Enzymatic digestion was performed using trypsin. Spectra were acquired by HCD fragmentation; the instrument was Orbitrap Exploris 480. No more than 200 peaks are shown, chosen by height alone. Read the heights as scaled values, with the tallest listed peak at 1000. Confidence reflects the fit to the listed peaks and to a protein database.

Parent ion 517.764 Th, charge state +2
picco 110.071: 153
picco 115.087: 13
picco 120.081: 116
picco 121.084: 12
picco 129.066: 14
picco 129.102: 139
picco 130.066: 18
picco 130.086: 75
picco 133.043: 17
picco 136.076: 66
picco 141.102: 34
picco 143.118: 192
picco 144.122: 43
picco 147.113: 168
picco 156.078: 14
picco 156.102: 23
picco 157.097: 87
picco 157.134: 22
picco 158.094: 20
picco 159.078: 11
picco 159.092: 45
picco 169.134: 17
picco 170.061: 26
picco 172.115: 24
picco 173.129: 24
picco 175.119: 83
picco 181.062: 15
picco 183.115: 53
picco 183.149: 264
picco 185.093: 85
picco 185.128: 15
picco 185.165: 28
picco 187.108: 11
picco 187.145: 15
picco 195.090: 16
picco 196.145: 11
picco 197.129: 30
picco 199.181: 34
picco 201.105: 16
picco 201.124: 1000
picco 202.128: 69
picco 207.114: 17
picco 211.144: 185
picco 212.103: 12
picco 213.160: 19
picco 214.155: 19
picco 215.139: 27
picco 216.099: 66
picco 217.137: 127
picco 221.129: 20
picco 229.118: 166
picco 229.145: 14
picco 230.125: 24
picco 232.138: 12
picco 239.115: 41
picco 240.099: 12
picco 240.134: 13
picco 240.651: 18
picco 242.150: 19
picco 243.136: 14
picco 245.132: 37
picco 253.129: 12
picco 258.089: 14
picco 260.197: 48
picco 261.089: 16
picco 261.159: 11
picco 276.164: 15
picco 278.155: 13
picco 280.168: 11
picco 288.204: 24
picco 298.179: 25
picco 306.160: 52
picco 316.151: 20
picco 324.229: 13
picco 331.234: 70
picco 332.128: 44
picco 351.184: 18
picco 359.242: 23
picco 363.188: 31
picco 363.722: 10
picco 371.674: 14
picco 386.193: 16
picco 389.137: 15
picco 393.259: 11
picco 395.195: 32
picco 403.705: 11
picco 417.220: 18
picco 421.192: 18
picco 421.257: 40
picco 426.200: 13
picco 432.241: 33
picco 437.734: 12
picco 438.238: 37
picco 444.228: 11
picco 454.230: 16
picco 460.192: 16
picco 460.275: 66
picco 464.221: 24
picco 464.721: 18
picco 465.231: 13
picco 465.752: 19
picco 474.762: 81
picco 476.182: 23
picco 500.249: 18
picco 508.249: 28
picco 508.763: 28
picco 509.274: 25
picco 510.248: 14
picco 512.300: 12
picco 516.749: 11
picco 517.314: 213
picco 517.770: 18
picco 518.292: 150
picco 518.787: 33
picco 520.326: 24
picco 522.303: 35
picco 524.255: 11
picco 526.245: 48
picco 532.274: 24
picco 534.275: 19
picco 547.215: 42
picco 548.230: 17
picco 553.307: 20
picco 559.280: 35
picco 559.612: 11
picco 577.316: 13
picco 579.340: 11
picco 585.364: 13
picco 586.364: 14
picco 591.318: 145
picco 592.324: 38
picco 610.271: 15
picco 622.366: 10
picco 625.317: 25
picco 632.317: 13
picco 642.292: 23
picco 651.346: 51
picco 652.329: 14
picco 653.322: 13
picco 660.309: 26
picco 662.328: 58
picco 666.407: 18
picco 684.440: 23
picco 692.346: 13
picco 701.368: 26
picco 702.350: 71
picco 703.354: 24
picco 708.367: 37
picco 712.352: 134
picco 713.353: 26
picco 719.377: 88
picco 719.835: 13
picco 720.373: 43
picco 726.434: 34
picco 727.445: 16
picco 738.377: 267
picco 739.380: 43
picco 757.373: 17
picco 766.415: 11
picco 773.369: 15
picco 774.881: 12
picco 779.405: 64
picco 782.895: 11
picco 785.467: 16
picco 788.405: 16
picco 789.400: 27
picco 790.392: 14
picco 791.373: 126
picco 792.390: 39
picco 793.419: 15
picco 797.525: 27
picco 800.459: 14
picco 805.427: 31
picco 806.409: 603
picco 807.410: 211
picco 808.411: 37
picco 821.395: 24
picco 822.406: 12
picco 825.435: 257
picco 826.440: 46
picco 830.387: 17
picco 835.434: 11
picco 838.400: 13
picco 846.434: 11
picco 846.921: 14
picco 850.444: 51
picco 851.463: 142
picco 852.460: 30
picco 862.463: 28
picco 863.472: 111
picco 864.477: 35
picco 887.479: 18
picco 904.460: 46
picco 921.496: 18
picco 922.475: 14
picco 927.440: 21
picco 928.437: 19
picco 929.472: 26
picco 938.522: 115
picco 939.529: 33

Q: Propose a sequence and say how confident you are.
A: DLSQMEALK
Confidence: 99%

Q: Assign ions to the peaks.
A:
mz,ion
129.10,y1-H2O
130.09,y1-NH3
147.11,y1
201.12,a2
202.13,a2 isotope
229.12,b2
260.20,y2
316.15,b3
331.23,y3
332.13,int. MEA
351.18,y6-H2O^2+
395.20,y7-NH3^2+
403.71,y7^2+
426.20,b4-H2O
460.28,y4
476.18,int. SQME
508.76,parent-H2O^2+
591.32,y5
592.32,y5 isotope
701.37,y6-H2O
702.35,y6-NH3
703.35,y6-NH3 isotope
719.38,y6
788.41,y7-H2O
806.41,y7
807.41,y7 isotope
808.41,y7 2nd isotope

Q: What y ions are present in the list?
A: y1, y2, y3, y4, y5, y6 and y7.

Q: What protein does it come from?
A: Dysferlin (Dysf, Q9ESD7), residues 1059 to 1067.

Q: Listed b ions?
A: b2 and b3.

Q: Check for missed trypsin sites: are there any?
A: Zero.